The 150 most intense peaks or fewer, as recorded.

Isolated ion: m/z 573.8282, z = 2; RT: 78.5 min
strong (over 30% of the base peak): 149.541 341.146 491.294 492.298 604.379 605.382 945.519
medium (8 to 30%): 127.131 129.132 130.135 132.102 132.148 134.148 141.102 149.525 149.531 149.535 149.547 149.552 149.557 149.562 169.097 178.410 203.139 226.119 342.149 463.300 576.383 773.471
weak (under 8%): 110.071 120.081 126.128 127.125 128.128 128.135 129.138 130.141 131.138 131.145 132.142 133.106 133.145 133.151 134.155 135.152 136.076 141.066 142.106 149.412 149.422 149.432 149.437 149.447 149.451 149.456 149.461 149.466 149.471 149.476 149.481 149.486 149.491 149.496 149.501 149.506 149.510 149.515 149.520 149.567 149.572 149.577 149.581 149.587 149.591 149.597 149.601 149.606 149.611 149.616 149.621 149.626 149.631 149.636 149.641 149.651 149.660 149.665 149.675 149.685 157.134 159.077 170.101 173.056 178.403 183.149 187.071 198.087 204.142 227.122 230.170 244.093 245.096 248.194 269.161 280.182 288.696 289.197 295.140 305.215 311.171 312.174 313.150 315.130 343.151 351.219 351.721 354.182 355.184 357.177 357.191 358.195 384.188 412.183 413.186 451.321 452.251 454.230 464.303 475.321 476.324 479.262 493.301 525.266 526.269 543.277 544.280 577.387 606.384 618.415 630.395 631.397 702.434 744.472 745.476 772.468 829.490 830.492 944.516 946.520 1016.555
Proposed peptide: [+304.2071]-WLPAGDAL
P(correct): 0.90
Calculated mass: 1145.6405 Da
Precursor mass error: +1.1 ppm
Share of listed intensity explained: 46%
Species: Homo sapiens
Termini: one end was not made by the enzyme
Fragment annotation: reporter = 126.128; reporter = 127.125; reporter = 127.131; reporter = 128.128; reporter = 128.135; reporter = 129.132; reporter = 129.138; reporter = 130.135; reporter = 130.141; reporter = 131.138; reporter = 131.145; reporter = 132.142; reporter = 132.148; reporter = 133.145; reporter = 133.151; reporter = 134.148; reporter = 134.155; reporter = 135.152; y2 = 203.139; y2 13C = 204.142; int. PAG = 226.119; int. PAG 13C = 227.122; int. AGD = 244.093; int. AGD 13C = 245.096; whole tag = 305.215; int. AGDA = 315.130; int. PAGD = 341.146; int. PAGD 13C = 342.149; int. PAGD 13C2 = 343.151; y4-H2O = 357.177; int. PAGDA = 412.183; int. PAGDA 13C = 413.186; a1 = 463.300; a1 13C = 464.303; b1 = 491.294; b1 13C = 492.298; b1 13C2 = 493.301; y6-H2O = 525.266; y6 = 543.277; a2 = 576.383; b2 = 604.379; a4 = 744.472; b4 = 772.468; b5 = 829.490; b6 = 944.516

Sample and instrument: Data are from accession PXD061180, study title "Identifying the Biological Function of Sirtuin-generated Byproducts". Organism(s): Homo sapiens. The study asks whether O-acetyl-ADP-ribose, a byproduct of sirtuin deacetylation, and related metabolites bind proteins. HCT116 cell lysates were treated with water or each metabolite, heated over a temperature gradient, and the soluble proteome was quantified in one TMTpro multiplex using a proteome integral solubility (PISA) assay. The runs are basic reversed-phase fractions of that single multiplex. Experimental condition: strain: HCT116; material: cell lysate; extract: soluble fraction after 48-58 °C heat gradient; multiplexed treatments: water control, O-acetyl-ADP-ribose, ADP-ribose, nicotinamide, NAD, AMP (1 mM each). Digestion: trypsin. Spectra were acquired by HCD fragmentation; the instrument was Orbitrap Fusion Lumos.